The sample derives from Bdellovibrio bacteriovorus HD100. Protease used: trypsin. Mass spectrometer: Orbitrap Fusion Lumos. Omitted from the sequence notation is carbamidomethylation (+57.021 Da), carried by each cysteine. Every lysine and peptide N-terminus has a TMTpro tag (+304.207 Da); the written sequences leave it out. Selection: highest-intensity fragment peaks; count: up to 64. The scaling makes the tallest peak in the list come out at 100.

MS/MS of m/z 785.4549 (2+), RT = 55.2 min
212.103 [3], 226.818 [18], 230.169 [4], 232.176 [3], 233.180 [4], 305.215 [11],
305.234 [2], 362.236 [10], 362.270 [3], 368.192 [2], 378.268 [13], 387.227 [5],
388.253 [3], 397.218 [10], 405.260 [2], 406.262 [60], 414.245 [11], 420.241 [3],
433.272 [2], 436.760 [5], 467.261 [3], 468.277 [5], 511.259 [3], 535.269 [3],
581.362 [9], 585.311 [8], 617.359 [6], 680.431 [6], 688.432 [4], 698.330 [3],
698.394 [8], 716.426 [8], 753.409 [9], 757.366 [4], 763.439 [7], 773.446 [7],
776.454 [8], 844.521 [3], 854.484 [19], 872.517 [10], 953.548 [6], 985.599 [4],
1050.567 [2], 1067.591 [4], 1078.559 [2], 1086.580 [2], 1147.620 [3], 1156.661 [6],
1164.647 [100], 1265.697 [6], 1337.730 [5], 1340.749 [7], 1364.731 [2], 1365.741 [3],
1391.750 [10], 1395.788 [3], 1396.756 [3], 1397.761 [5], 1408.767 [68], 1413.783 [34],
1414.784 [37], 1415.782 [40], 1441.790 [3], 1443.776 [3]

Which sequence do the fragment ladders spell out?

For the precursor at m/z 785.4549 in charge state 2+, the neutral mass is 1568.895 Da.

Starting from water plus a proton (19.018), the y series reads from the C-terminus:
y? 414.245: +395.227 = an open gap
y? 585.311: +171.066 = possibly G + N (order not shown)
y? 698.394: +113.083 = L/I
y? 854.484: +156.090 = possibly R, or G + V (order not shown)
y? 953.548: +99.064 = V
y? 1067.591: +114.043 = N
y? 1164.647: +97.056 = P
Spacing between the final y ion and MH+: 405.26 = T with the terminal +304.21

b series read N-terminus first; origin at a proton (1.007):
b1 406.262: +405.255 = T with the terminal +304.21
b3 617.359: +211.097 = possibly N + P (order not shown)
b4 716.426: +99.067 = V
b5 773.446: +57.020 = G
b6 872.517: +99.071 = V
b7 985.599: +113.082 = L/I
b9 1156.661: +171.062 = possibly G + N (order not shown)
b? 1395.788: +239.127 = an open gap
Remainder from the last b ion to MH+ minus water: 156.10 = R

Together the steps give TPNVGVL[gap 171.062][gap 239.127]R, with each open stretch written as its mass. Each L may be isoleucine.

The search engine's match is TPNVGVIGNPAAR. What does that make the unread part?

171.062 = GN (calculated 171.064)
239.127 = PAA (calculated 239.127)
Peptide mass: 1568.896 Da (calculated).

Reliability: confident, 99%
Peak identities: 212.103 (int PN) | 305.215 (tag ion) | 368.192 (int PNVG) | 378.268 (a1) | 397.218 (y4-NH3) | 406.262 (b1) | 414.245 (y4) | 467.261 (int PNVGV) | 511.259 (y5-NH3) | 585.311 (y6) | 617.359 (b3) | 688.432 (a4) | 698.394 (y7) | 716.426 (b4) | 773.446 (b5) | 776.454 (p-H2O 2+) | 844.521 (a6) | 854.484 (y9) | 872.517 (b6) | 953.548 (y10) | 985.599 (b7) | 1050.567 (y11-NH3) | 1067.591 (y11) | 1147.620 (y12-NH3) | 1156.661 (b9) | 1164.647 (y12) | 1395.788 (b12)